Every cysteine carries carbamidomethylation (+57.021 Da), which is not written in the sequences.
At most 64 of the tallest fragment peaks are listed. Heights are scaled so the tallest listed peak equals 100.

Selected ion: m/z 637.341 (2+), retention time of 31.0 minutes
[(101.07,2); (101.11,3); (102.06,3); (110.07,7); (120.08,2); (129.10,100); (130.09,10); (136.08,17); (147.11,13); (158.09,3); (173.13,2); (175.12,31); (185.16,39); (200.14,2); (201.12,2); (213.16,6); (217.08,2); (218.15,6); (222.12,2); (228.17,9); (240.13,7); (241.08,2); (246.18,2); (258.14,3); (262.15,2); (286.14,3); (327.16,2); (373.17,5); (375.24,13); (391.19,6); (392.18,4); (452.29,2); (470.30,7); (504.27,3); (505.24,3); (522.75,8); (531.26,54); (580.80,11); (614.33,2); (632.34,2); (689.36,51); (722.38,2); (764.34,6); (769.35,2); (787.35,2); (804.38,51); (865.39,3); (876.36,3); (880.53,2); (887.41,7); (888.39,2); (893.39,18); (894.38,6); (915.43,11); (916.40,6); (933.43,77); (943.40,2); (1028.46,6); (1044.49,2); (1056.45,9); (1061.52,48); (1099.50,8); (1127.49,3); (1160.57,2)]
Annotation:
imm Q: 101.07
imm K: 101.11
imm E: 102.06
y1-NH3: 158.09
y1: 175.12
a2: 185.16
b2: 213.16
int(TD): 217.08
int(VK): 228.17
int(KE-H2O): 240.13
int(KE): 258.14
int(KED): 373.17
y3: 391.19
b4-H2O: 452.29
b4: 470.30
y4: 504.27
y9-NH3^2: 522.75
y9^2: 531.26
y10^2: 580.80
y6: 689.36
y7-NH3: 787.35
y7: 804.38
y8-NH3: 916.40
y8: 933.43
y9-NH3: 1044.49
y9: 1061.52
Suggested sequence: LVKEDGQLTDR
Estimated confidence: 99%
Modifications: none
Theoretical neutral mass: 1272.6674 Da
Intensity explained: 61%
Cleavages seen: 8 of 10
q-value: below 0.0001
Neutral mass: 1272.667 Da
Residues whose order the peaks leave open: G6-Q7, T9-D10

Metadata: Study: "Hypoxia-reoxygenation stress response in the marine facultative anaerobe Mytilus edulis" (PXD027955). Origin (species): Mytilus edulis. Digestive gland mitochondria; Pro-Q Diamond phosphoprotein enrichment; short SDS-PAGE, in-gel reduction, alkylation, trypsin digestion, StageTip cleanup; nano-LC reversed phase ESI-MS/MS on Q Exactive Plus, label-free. Conditions of this sample: material: digestive gland mitochondria; extract: phosphoprotein enrichment; treatment: hypoxia-reoxygenation (10 min anoxia, 15 min reoxygenation). Proteolysis: trypsin.